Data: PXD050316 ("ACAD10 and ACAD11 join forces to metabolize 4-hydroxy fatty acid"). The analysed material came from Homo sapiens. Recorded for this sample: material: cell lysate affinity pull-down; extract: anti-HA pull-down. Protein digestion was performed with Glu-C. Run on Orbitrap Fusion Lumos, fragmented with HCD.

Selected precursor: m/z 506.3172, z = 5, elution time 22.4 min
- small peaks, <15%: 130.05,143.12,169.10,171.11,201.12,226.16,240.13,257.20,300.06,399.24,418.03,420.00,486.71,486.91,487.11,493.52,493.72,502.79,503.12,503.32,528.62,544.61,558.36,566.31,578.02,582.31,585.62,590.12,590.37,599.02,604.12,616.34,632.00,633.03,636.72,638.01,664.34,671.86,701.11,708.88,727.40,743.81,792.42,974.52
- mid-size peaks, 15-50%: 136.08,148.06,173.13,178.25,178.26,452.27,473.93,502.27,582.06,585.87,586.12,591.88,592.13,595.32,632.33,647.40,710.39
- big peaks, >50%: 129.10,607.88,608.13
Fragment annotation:
m/z 130.05: y1-H2O
m/z 143.12: a2
m/z 148.06: y1
m/z 171.11: b2
m/z 493.52: parent-CH4SO^5+
m/z 493.72: parent-CH4SO^5+ iso1
m/z 578.02: y14^3+
m/z 701.11: y17^3+
m/z 743.81: y18^3+
Best candidate: VAQKKKISQKKLKKQKLM(+15.99)ARE
Chance of being right: 90%
Alternatives: -
PTMs: oxidation on M18
Chemical formula: C111H207N35O29S
Mass error: -0.9 ppm
Explained intensity: 9%
Bond coverage: 5 of 20
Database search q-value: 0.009
Source protein: Large ribosomal subunit protein uL22 (RPL17, P18621)
Protein positions: 164-184
Taxon: Homo sapiens